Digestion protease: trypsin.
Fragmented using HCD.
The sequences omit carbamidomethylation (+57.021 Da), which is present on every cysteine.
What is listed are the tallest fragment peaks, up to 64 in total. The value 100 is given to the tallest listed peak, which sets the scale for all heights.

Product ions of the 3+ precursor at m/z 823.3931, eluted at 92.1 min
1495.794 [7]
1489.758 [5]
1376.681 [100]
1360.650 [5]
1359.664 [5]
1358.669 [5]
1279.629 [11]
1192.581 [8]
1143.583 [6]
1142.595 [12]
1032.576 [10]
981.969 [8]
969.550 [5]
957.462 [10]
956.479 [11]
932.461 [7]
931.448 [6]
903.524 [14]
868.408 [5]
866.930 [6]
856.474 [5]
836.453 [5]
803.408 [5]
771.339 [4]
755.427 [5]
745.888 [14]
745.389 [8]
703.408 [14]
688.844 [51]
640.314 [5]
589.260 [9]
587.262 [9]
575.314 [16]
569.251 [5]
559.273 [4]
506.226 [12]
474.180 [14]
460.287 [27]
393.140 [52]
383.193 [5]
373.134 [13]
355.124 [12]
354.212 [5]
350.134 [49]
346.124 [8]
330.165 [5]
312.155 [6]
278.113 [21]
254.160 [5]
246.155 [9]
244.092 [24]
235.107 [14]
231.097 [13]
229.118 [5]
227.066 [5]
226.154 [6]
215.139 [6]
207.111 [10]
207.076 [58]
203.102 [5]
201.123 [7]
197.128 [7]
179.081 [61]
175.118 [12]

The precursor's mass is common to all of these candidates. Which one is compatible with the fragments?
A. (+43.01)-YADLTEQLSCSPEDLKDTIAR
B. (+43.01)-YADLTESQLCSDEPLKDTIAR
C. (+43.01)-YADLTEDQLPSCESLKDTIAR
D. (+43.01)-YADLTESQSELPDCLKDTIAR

Option C. Matched b and y fragment ions: 12 for A, 12 for B, 20 for C and 12 for D.

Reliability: near certain
Peaks accounted for: y1 = 175.12, a1 = 179.08, internal-LT-H2O = 197.13, internal-SL = 201.12, internal-TE-CO = 203.10, b1 = 207.08, internal-LT = 215.14, internal-DL = 229.12, internal-TE = 231.10, internal-DQ = 244.09, y2 = 246.16, b2 = 278.11, internal-DLT-H2O = 312.16, internal-DLT = 330.17, internal-TED = 346.12, internal-EDQ-H2O = 355.12, internal-EDQ = 373.13, b3 = 393.14, y4 = 460.29, internal-TEDQ = 474.18, b4 = 506.23, y5 = 575.31, b5-H2O = 589.26, y11++ = 640.31, y12++ = 688.84, y6 = 703.41, y13++ = 745.39, y13++ isotope = 745.89, y15++ = 866.93, y8 = 903.52, y16++ = 931.45, y17++ = 981.97, y9 = 1032.58, y11 = 1279.63, y12-H2O = 1358.67, y12-NH3 = 1359.66, y12 = 1376.68, y13 = 1489.76